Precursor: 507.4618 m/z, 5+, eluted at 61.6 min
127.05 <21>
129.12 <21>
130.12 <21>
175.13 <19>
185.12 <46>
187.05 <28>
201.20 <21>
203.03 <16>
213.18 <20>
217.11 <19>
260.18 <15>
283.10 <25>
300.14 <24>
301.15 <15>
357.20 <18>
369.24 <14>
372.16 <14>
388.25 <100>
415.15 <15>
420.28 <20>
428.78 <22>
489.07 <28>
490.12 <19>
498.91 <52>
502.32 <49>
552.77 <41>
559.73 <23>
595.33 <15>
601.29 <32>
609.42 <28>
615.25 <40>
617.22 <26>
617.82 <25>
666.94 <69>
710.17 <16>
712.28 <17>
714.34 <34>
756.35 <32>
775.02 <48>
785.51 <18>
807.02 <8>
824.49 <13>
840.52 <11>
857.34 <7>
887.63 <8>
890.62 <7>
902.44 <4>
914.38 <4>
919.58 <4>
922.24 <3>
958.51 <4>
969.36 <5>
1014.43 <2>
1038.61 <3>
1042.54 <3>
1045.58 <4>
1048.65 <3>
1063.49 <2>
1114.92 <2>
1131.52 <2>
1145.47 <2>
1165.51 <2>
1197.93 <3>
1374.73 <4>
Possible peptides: {"IVGDLEQMVSEDITLDHRVHAR": 0.90}
Modifications: none
Elemental formula: C107H177N33O36S
Monoisotopic mass: 2532.2755 Da
Explained intensity: 40%
Backbone bonds with an ion: 9 of 21
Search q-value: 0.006
Protein match: Vigilin (hdlbp.L, A0A1L8GAR0)
Neutral mass: 2532.273 Da
Matched peaks: 175.13 (y1); 185.12 (a2); 213.18 (b2); 357.20 (a4); 388.25 (y6++); 502.32 (y8++); 552.77 (y9++); 601.29 (b11++); 609.42 (b6-H2O or y10++); 666.94 (y11++); 775.02 (y13++); 824.49 (y14++); 890.62 (y7)

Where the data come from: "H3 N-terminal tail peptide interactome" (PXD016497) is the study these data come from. Taxonomy: Xenopus laevis. Experimental condition: material: egg extract; extract: biotinylated H3.3 N-terminal tail peptide pull-down, streptavidin beads. The digesting enzyme was trypsin. Recorded with HCD fragmentation (instrument: Orbitrap Fusion). Fragments were measured at unit resolution, so match them within 0.5 m/z.